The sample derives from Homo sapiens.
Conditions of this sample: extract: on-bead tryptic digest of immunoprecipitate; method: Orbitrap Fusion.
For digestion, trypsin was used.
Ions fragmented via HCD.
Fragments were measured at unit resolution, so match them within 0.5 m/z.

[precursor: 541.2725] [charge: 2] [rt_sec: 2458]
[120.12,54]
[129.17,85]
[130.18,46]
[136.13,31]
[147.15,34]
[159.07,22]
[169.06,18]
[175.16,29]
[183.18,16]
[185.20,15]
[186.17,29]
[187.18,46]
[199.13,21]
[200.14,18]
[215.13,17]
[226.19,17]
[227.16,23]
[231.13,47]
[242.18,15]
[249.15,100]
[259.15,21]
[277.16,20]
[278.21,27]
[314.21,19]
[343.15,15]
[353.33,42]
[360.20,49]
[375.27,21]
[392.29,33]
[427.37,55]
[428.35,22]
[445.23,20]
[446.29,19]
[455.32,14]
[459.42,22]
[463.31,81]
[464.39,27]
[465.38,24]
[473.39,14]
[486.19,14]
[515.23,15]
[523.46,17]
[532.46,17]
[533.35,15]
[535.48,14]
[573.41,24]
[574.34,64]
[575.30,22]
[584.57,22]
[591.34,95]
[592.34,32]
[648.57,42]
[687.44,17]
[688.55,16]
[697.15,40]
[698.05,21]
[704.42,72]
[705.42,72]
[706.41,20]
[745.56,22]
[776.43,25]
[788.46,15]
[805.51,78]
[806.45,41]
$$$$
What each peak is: Imm-F at 120.12, y1-H2O at 129.17, y1 at 147.15, a2 at 249.15, b2-H2O at 259.15, b2 at 277.16, y2 at 278.21, b3-H2O at 360.20, y3-NH3 at 375.27, y3 at 392.29, y4 at 463.31, y4 isotope at 464.39, b4-H2O at 473.39, parent-H2O++ at 532.46, y5 at 591.34, y5 isotope at 592.34, y6-NH3 at 687.44, y6 at 704.42, y7-NH3 at 788.46, y7 at 805.51, y7 isotope at 806.45
Call: EFTLQANMK
Probability correct: 99%
Other possibilities: none in contention
Formula: C47H76N12O15S; Calculated mass: 1080.5274 Da; Precursor error: +2.8 ppm; Explained intensity: 45%; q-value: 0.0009; Source protein: Zinc finger protein 710 (ZNF710, Q8N1W2); Position in protein: 499-507; Species: Homo sapiens; Order taken from the database: E1-F2